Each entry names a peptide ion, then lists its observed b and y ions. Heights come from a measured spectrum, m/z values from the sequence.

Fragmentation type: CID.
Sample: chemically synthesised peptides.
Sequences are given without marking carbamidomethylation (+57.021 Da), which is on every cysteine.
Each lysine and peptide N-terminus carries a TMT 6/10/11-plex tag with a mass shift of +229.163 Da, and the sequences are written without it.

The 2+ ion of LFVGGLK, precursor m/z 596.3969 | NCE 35
343.254 53 b1
376.276 29 y1
489.360 12 y2
490.323 74 b2
546.381 22 y3
589.391 47 b3
603.403 65 y4
646.413 13 b4
702.471 62 y5
703.434 22 b5
816.518 17 b6
849.540 100 y6

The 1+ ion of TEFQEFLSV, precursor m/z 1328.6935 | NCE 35
460.260 9 b2
607.329 10 b3
735.387 24 b4
864.430 66 b5
1011.498 94 b6
1124.583 100 b7
1211.615 52 b8

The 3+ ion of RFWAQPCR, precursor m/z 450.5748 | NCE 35
168.078 1 y2(2+)
175.119 16 y1
193.639 10 b1(2+)
216.605 6 y3(2+)
267.173 7 b2(2+)
316.153 1 y5(2+)
335.150 6 y2
360.213 9 b3(2+)
386.271 5 b1
395.732 15 b4(2+)
432.202 100 y3
459.761 49 b5(2+)
508.287 12 b6(2+)
533.340 4 b2
560.261 19 y4
588.303 41 b7(2+)
631.298 18 y5
719.419 2 b3
790.456 6 b4
817.377 5 y6
918.515 6 b5
964.446 3 y7

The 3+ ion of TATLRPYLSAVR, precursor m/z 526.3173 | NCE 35
175.119 13 y1
331.218 3 b1
345.224 2 y3
386.748 64 b5(2+)
402.255 6 b2
403.232 11 y7(2+)
432.257 12 y4
435.274 1 b6(2+)
481.283 3 y8(2+)
503.303 23 b3
516.806 6 b7(2+)
537.825 2 y9(2+)
545.341 15 y5
573.348 5 b8(2+)
588.348 5 y10(2+)
616.387 29 b4
623.867 11 y11(2+)
652.382 100 b10(2+)
701.916 81 b11(2+)
708.404 7 y6
772.488 1 b5
805.457 72 y7
1303.757 2 b10

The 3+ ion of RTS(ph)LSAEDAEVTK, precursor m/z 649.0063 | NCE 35
288.700 2 y3(2+)
327.662 3 b3(2+)
376.276 32 y1
384.204 1 b4(2+)
386.271 3 b1
388.739 1 y5(2+)
427.720 8 b5(2+)
446.253 2 y6(2+)
463.239 7 b6(2+)
477.323 88 y2
487.319 4 b2
527.760 42 b7(2+)
546.293 9 y8(2+)
576.392 63 y3
585.274 97 b8(2+)
589.809 2 y9(2+)
620.792 59 b9(2+)
685.314 98 b10(2+)
705.434 28 y4
729.850 2 y11(2+)
734.848 100 b11(2+)
767.401 6 b4
776.472 75 y5
780.374 6 y12(2+)
785.372 13 b12(2+)
854.433 1 b5
891.498 21 y6
925.471 2 b6
1020.541 6 y7
1054.513 2 b7
1091.578 5 y8
1178.610 5 y9

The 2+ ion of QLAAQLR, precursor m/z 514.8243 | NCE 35
175.119 29 y1
288.203 5 y2
358.229 55 b1
416.262 3 y3
471.313 42 b2
487.299 17 y4
542.350 62 b3
558.336 43 y5
613.387 50 b4
671.420 79 y6
741.446 100 b5
854.530 43 b6